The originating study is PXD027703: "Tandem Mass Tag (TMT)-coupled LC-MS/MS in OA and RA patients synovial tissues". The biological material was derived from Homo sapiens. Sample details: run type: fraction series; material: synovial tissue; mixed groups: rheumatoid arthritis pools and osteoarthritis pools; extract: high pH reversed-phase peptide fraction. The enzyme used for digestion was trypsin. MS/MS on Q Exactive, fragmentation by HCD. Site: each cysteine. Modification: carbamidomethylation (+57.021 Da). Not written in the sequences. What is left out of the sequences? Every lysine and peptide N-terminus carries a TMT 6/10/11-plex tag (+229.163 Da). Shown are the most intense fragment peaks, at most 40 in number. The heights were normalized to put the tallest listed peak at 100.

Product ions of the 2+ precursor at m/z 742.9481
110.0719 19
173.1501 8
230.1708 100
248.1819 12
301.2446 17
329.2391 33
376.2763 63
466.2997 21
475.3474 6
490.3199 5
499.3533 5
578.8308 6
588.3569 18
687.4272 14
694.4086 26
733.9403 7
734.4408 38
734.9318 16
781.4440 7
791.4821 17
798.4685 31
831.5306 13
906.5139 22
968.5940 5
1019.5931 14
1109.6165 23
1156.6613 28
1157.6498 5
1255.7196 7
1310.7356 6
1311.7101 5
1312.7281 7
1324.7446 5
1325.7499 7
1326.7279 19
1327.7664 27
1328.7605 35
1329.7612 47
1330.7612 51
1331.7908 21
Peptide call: VHLDSTQVK - 0.99
Calculated monoisotopic mass: 1483.8764 Da
Explained intensity: 56%
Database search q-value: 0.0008
Precursor neutral mass: 1483.882 Da
Order not shown by the fragments: T6-Q7
Peak assignments:
110.0719 19 immonium H
173.1501 8 unknown
230.1708 100 tag ion
248.1819 12 unknown
301.2446 17 a1
329.2391 33 b1
376.2763 63 y1
466.2997 21 b2
475.3474 6 y2
490.3199 5 unknown
499.3533 5 unknown
578.8308 6 y8++
588.3569 18 unknown
687.4272 14 y4-NH3
694.4086 26 b4
733.9403 7 p-H2O++
734.4408 38 p-NH3++
734.9318 16 unknown
781.4440 7 b5
791.4821 17 y5
798.4685 31 unknown
831.5306 13 unknown
906.5139 22 y6
968.5940 5 unknown
1019.5931 14 y7
1109.6165 23 b8
1156.6613 28 y8
1157.6498 5 unknown
1255.7196 7 unknown
1310.7356 6 unknown
1311.7101 5 unknown
1312.7281 7 unknown
1324.7446 5 unknown
1325.7499 7 unknown
1326.7279 19 unknown
1327.7664 27 unknown
1328.7605 35 unknown
1329.7612 47 unknown
1330.7612 51 unknown
1331.7908 21 unknown